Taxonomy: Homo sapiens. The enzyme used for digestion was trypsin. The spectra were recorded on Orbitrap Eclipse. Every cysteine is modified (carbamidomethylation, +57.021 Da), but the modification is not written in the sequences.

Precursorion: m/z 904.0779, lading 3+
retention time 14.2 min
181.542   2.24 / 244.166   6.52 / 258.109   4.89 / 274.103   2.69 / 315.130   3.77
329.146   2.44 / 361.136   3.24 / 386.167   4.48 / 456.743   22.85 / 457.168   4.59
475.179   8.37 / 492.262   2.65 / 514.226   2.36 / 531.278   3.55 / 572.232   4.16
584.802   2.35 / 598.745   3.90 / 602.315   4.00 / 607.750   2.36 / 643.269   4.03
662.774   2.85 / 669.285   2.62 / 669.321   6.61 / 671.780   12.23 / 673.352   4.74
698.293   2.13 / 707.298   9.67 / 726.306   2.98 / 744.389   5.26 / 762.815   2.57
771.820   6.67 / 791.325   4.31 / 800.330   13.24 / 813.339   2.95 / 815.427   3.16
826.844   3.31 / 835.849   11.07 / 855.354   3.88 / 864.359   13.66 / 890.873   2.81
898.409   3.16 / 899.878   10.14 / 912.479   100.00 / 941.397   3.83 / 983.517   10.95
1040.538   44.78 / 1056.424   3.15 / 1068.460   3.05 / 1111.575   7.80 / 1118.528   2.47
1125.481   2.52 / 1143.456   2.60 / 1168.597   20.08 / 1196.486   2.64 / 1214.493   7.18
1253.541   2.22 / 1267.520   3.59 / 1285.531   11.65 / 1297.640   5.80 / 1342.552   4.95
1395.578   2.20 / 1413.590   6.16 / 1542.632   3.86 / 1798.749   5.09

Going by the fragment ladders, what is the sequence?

The precursor is at m/z 904.0779, its charge is 3+, and its neutral mass is 2709.212 Da.

y series, read from the C-terminus, beginning at water plus a proton (19.018):
y2 244.166: +225.148 = possibly K + P (order not shown)
y? 531.278: +287.112 = possibly T + W (order not shown)
y? 602.315: +71.037 = A
y? 673.352: +71.037 = A
y? 744.389: +71.037 = A
y? 815.427: +71.038 = A
y? 912.479: +97.052 = P
y? 983.517: +71.038 = A
y? 1040.538: +57.021 = G
y? 1111.575: +71.037 = A
y? 1168.597: +57.022 = G
y? 1297.640: +129.043 = E
From the final y ion to the full peptide (MH+): 1412.58 = unidentified residues

b ions, from the N-terminus, starting at a proton (1.007):
b? 274.103: +273.096 = possibly C(+57.02) + L/I, or S + W (order not shown)
b? 361.136: +87.033 = S
b? 475.179: +114.043 = perhaps N, or G + G
b? 572.232: +97.053 = P
b? 669.285: +97.053 = P
b? 726.306: +57.021 = G
b? 813.339: +87.033 = S
b? 941.397: +128.058 = Q
b? 1056.424: +115.027 = D
b? 1143.456: +87.032 = S
b? 1214.493: +71.037 = A
b? 1285.531: +71.038 = A
b? 1342.552: +57.021 = G
b? 1413.590: +71.038 = A
b? 1542.632: +129.042 = E
b? 1798.749: +256.117 = perhaps Q + Q

Together the steps give <gap 273.096>S<gap 114.043>PPGSQDSAAGAEGAGAPAAAA<gap 287.112><gap 225.148>, with each open stretch written as its mass.

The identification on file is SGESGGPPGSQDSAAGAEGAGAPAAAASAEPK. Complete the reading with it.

273.096 Da is SGE, whose residues add up to 273.096.
114.043 Da is GG, whose residues add up to 114.043.
287.112 Da is SAE, whose residues add up to 287.112.
225.148 Da is PK, whose residues add up to 225.148.
Whole peptide: calculated 2709.211 Da, measured 2709.212.

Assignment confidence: 0.99
Explained peaks: 244.166 y2 | 258.109 internal-GAE | 274.103 b3 | 315.130 internal-GAEG | 329.146 internal-AGAE | 361.136 b4 | 456.743 y10++ | 457.168 b6-H2O | 475.179 b6 | 492.262 y11++ | 531.278 y5 | 572.232 b7 | 584.802 y14++ | 602.315 y6 | 669.285 b8 | 673.352 y7 | 726.306 b9 | 744.389 y8 | 813.339 b10 | 815.427 y9 | 898.409 p-NH3+++ | 912.479 y10 | 941.397 b11 | 983.517 y11 | 1040.538 y12 | 1056.424 b12 | 1111.575 y13 | 1118.528 y26++ | 1143.456 b13 | 1168.597 y14 | 1196.486 b14-H2O | 1214.493 b14 | 1267.520 b15-H2O | 1285.531 b15 | 1297.640 y15 | 1342.552 b16 | 1395.578 b17-H2O | 1413.590 b17 | 1542.632 b18 | 1798.749 b22